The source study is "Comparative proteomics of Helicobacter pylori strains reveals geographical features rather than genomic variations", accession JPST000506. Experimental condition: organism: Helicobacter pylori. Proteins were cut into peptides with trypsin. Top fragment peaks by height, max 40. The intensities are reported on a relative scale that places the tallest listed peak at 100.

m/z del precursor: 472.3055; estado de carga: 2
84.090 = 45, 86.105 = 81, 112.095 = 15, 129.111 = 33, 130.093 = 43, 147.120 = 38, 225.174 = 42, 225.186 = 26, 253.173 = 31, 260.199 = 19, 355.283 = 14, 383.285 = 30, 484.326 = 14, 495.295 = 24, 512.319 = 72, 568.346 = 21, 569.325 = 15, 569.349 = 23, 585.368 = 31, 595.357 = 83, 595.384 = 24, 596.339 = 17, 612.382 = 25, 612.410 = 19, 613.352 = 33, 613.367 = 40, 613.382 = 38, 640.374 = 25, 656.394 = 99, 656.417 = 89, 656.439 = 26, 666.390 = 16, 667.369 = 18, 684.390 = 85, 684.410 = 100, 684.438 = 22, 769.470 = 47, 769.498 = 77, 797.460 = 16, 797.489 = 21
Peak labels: 260.199 [y2 +IK]; 383.285 [b3 +RLL]; 512.319 [b4 +E]; 613.367 [b5 +T]; 684.410 [b6 +A]; 797.489 [b7 +I]; 656.394 [y6-H2O]; 769.470 [y7-H2O]; 253.173 [b2-NH3]; 495.295 [b4-NH3]; 595.357 [b5-H2O]; 596.339 [b5-NH3]; 666.390 [b6-H2O]; 667.369 [b6-NH3]; 129.111 [a1]; 355.283 [a3]; 484.326 [a4]; 585.368 [a5]; 656.417 [a6]; 769.498 [a7]
Peptide call: RLLETAIK
Reliability: firm, 99%
Mods: none
Formula: C42H78N12O12
Theoretical neutral mass: 942.5862 Da
Error: +10.8 ppm
Cleavages seen: 5 of 7
Observed mass: 942.596 Da
Residues the ladder does not order: R1-L3